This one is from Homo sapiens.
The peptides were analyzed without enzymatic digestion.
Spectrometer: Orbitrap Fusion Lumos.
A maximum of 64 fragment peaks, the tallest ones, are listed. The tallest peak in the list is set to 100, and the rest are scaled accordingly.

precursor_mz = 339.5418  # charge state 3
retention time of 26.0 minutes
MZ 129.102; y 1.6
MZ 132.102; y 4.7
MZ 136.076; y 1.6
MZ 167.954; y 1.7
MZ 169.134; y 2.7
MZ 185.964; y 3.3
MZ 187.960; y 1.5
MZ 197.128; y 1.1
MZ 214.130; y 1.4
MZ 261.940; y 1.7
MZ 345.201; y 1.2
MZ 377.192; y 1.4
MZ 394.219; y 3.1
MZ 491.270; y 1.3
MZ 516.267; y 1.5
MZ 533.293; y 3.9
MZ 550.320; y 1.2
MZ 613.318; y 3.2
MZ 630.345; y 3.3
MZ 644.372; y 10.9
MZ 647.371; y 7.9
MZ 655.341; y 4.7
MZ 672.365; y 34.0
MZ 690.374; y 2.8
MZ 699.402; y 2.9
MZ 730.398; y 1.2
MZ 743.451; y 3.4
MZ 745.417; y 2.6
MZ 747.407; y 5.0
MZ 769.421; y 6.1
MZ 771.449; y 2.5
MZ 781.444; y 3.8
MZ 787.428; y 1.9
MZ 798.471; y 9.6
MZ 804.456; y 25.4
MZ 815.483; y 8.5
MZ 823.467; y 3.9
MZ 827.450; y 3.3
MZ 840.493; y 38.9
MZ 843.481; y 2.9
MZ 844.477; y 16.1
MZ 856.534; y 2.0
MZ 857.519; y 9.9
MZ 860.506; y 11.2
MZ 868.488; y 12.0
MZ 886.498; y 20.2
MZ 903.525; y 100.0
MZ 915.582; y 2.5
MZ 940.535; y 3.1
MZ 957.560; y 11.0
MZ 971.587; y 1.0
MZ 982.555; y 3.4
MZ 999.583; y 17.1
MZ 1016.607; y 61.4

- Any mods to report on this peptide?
  No, there is none to report.

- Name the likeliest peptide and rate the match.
  RGYRRPVL
Assignment confidence: 99%

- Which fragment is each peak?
  m/z 132.102: y1
m/z 860.506: y7
m/z 214.130: b2
m/z 377.192: b3
m/z 533.293: b4
m/z 345.201: b5(2+)
m/z 843.481: y7-17
m/z 516.267: b4-17
m/z 672.365: b5-17
m/z 769.421: b6-17
m/z 868.488: b7-17
m/z 1016.607: precursor
m/z 136.076: imm Y

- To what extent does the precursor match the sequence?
  The calculated m/z is 339.5419, so the error is -0.4 ppm.

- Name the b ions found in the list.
  b2, b3, b4 and b5.

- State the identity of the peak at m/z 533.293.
  Ion b4 is the peak at m/z 533.293: the first 4 residues (RGYR), charge 1+.